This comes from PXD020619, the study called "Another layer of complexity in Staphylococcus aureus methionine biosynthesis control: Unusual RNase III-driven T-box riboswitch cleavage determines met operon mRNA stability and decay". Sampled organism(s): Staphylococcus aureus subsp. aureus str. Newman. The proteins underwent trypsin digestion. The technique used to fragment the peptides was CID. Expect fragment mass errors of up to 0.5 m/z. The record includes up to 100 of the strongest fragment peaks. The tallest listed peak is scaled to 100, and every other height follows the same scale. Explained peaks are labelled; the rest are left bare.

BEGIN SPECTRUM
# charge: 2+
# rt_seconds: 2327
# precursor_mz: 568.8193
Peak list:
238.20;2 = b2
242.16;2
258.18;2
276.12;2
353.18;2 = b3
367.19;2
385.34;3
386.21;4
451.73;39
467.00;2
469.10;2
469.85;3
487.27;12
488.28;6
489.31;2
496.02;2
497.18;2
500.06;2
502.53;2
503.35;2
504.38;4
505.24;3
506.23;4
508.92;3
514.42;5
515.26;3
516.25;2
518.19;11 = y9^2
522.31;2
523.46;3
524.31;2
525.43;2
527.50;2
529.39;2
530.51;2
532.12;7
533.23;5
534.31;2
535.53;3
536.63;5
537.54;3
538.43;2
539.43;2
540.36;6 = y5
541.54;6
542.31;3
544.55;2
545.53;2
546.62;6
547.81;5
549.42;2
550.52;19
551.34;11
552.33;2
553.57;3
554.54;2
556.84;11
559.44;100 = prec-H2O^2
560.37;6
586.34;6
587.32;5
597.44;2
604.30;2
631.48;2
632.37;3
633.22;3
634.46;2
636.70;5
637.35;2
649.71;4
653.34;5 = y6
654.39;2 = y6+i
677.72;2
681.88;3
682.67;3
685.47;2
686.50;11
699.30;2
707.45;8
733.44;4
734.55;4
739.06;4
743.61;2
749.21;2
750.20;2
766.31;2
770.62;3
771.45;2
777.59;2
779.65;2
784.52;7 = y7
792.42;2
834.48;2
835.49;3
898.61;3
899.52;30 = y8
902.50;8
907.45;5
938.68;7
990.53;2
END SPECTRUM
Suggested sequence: TK[Label:13C(6)15N(2)]DMINIASK[Label:13C(6)15N(2)]
Conf.: 99%
Elemental formula: C35[13C]12H85N9[15N]4O16S
Theoretical neutral mass: 1135.6242 Da
Mass error: -0.1 ppm
Intensity explained: 31%
Bond coverage: 5 of 9
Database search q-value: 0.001
From protein: Pyruvate carboxylase (pycA, A0A0H3JRU9)
Position in protein: 554-563
Organism: Staphylococcus aureus